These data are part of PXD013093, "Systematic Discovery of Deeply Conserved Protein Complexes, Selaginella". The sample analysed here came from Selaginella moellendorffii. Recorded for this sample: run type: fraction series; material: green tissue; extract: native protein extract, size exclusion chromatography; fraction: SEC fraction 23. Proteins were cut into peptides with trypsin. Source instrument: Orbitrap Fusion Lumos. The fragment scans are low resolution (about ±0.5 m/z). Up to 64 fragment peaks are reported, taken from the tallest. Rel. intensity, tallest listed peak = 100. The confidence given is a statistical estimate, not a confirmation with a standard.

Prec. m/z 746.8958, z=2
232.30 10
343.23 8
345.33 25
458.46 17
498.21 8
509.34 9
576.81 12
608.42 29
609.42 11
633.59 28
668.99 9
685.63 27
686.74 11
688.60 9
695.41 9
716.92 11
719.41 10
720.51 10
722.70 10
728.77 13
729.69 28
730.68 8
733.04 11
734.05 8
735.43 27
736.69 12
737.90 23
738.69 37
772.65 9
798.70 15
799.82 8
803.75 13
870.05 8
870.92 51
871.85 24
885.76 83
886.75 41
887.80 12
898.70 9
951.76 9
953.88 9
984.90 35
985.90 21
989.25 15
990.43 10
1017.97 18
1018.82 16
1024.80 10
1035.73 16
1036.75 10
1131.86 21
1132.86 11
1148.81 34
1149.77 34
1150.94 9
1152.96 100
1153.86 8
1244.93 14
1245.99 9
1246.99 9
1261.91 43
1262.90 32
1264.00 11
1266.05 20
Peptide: DMDFVSLNLLIGR
Posterior probability: 0.99
Matched intensity: 43%
Bond coverage: 9 of 12
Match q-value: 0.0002
Labelled peaks:
| m/z | ion |
|---|---|
| 232.30 | y2 |
| 345.33 | y3 |
| 458.46 | y4 |
| 509.34 | b4 |
| 608.42 | b5 |
| 609.42 | b5 13C |
| 685.63 | y6 |
| 686.74 | y6 13C |
| 695.41 | b6 |
| 798.70 | y7 |
| 799.82 | y7 13C |
| 885.76 | y8 |
| 886.75 | y8 13C |
| 984.90 | y9 |
| 985.90 | y9 13C |
| 1035.73 | b9 |
| 1036.75 | b9 13C |
| 1131.86 | y10 |
| 1132.86 | y10 13C |
| 1148.81 | b10 |
| 1246.99 | y11 |
| 1261.91 | b11 |
| 1262.90 | b11 13C |